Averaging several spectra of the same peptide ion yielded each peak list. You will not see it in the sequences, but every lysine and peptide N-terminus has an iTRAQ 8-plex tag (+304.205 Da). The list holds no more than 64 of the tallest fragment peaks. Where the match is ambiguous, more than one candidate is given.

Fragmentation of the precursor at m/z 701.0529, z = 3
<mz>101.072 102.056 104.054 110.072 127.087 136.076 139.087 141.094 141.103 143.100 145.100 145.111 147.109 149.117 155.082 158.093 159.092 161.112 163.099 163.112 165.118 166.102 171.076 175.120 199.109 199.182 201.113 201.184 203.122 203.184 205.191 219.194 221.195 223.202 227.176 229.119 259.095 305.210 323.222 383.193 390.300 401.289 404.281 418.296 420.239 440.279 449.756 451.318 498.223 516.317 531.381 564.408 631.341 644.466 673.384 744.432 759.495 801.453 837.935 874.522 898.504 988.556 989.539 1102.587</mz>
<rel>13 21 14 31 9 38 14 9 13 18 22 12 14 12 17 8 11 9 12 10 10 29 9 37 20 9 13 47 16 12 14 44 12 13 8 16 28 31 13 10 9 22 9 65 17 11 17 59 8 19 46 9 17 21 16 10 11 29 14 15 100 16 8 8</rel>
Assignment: LLLDDNNTPGLDDILR (firm)
Mods: only the fixed ones
Elemental formula: C84[13C]7H153N24[15N]O31
Calculated monoisotopic mass: 2100.1370 Da
Bonds covered: 13 of 15
Stretches of unproven order: N7-T8
Peak identities:
| m/z | ion |
|---|---|
| 158.093 | y1-17 |
| 175.120 | y1 |
| 305.210 | tag ion |
| 383.193 | internal PGLD |
| 390.300 | a1 |
| 401.289 | y3 |
| 418.296 | b1 |
| 449.756 | y8^2+ |
| 498.223 | internal PGLDD |
| 516.317 | y4 |
| 531.381 | b2 |
| 631.341 | y5 |
| 644.466 | b3 |
| 744.432 | y6 |
| 759.495 | b4 |
| 801.453 | y7 |
| 874.522 | b5 |
| 898.504 | y8 |
| 988.556 | b6 |

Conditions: The origin of the sample is Escherichia coli. These are HCD spectra.